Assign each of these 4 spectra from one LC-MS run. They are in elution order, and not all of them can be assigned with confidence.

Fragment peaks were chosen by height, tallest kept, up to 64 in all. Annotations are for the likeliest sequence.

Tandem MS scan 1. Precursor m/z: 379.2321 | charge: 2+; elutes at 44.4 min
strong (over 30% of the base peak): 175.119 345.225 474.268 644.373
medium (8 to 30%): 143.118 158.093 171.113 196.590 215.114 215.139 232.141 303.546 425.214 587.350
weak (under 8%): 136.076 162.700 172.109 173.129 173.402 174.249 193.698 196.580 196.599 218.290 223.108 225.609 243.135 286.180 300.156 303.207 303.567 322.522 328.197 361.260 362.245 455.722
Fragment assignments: y1 175.119 | y2 232.141 | y3 345.225 | y4 474.268 | y5 587.350 | b2 171.113 | y1-17 158.093 | y2-17 215.114 | y3-17 328.197 | a2 143.118 | LE-28 internal 215.139 | LE internal 243.135 | ELG internal 300.156
Proposed peptides:
1. AVLELGR | 0.90
Calculated mass: 756.4494 Da
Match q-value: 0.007
Protein match: p53-induced death domain-containing protein 1 (PIDD1, A0A9L0S0I5)
Measured neutral mass: 756.450 Da

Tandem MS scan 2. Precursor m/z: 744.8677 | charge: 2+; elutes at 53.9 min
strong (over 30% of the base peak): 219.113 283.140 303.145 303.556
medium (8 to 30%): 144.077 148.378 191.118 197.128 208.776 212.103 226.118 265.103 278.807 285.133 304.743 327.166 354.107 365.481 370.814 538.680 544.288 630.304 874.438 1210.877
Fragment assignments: none
Proposed peptides: none found
Measured neutral mass: 1487.721 Da

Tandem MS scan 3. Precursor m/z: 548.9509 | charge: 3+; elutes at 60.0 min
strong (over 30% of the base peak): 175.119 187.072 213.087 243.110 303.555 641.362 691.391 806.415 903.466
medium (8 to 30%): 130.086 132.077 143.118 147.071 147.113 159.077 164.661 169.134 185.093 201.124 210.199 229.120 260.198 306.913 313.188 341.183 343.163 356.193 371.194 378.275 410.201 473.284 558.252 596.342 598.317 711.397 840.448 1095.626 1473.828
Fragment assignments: y1 175.119 | y4 473.284 | y6 691.391 | y7 806.415 | y8 903.466 | b2 243.110 | b3 356.193 | b5 558.252
Proposed peptides:
1. NQISDIAPDAFQGLR | 0.99
Calculated mass: 1643.8267 Da
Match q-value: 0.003
Protein match: Slit homolog 3 protein (SLIT3, A0A9L0THH5)
Measured neutral mass: 1643.831 Da

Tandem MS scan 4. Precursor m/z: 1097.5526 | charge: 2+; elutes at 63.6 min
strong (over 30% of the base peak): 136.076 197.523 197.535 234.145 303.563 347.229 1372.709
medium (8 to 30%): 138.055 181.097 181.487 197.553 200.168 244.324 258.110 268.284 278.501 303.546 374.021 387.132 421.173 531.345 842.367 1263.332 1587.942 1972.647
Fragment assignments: y2 234.145 | y3 347.229 | y5 531.345 | y13 1372.709 | b2 258.110 | b3 421.173 | PEC[Carbamidomethyl] internal 387.132 | immonium Y 136.076
Proposed peptides:
1. QEYC[Carbamidomethyl]LKPEC[Carbamidomethyl]IEAAAAILSK | 0.90
Calculated mass: 2193.0810 Da
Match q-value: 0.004
Protein match: Phosphate regulating endopeptidase X-linked (PHEX, F6ZQA0)
Measured neutral mass: 2193.091 Da

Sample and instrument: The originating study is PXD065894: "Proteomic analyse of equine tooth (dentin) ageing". Sample: Equus caballus. Recorded for this sample: material: dentin. Digestion: trypsin. Instrument: Q Exactive HF.